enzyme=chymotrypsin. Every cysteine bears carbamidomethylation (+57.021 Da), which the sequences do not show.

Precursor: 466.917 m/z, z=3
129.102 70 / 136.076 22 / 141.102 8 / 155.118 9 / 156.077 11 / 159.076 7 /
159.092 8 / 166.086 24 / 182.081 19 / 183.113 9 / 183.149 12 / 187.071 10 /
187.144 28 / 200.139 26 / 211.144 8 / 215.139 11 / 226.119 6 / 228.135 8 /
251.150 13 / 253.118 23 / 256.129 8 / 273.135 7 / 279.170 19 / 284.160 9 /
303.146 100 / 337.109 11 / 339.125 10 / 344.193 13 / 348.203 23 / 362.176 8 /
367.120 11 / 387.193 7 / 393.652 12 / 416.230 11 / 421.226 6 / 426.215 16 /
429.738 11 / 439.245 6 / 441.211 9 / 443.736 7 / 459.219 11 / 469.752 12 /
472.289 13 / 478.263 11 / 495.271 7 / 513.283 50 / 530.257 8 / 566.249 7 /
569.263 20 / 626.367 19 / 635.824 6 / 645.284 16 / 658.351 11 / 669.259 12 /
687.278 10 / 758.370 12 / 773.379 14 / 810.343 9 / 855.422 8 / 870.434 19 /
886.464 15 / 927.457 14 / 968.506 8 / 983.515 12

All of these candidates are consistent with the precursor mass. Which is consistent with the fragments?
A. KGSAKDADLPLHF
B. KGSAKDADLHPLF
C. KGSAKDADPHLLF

(A)

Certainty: firm, 99%
Fragment ions:
303.146	y2+
513.283	y4+
166.086	y1+
348.203	int(PLH)
626.367	y5+
886.464	b9+
773.379	b8+
927.457	y8+
344.193	b4+
472.289	b5+
983.515	b10+
416.230	y3+
658.351	b7+
256.129	b3-NH3+
228.135	b5-NH3++
387.193	b8++
495.271	y4-H2O+
443.736	b9++
635.824	y12++